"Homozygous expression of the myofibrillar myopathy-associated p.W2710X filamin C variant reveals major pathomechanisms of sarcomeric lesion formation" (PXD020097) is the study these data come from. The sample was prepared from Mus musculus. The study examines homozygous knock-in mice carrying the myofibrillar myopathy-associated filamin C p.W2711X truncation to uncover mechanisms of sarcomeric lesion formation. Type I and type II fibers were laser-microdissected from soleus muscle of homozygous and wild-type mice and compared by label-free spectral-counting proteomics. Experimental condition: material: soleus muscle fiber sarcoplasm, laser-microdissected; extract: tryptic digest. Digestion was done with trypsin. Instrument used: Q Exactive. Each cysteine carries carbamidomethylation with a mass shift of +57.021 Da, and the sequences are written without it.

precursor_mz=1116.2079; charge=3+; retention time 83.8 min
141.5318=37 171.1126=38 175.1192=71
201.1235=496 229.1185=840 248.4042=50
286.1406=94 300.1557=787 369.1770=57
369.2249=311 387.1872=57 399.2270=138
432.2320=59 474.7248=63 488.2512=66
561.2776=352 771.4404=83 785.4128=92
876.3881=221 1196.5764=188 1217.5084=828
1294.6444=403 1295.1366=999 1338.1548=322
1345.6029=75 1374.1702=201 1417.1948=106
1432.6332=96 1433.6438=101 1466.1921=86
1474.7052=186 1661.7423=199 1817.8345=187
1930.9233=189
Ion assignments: 175.1192: y1 +R, 432.2320: y3 +WA, 561.2776: y4 +E, 876.3881: y7 +EAD, 1217.5084: y10 +PED, 1345.6029: y11 +K, 1432.6332: y12 +S, 1661.7423: y14 +TQ, 1817.8345: y15 +K(+27.99), 1930.9233: y16 +I, 1196.5764: y20^2, 1294.6444: y22^2 +PV, 1338.1548: y23^2 +S, 1417.1948: y25^2 +SA, 1474.7052: y26^2 +D, 229.1185: b2 +DL, 300.1557: b3 +A, 399.2270: b4 +V, 1466.1921: y26-17^2, 201.1235: a2, 171.1126: int(AV), 286.1406: int(AVD), 488.2512: int(PVYQ), 1295.1366: y22^2+i, 1433.6438: y12+i
Candidates, best first:
  DLAVDSASPVYQAVIK(+27.99)TQSKPEDEADEWAR (0.85)
  none of these (0.15)
Modified residues: formylation on K16
Calculated monoisotopic mass: 3345.6001 Da
Precursor error: +0.5 ppm
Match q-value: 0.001
Organism: Mus musculus
Residues whose order the peaks leave open: D1-L2, S6-A7, P9-V10, Y11-V14, T17-Q18, P21-D23, E24-D26, W28-A29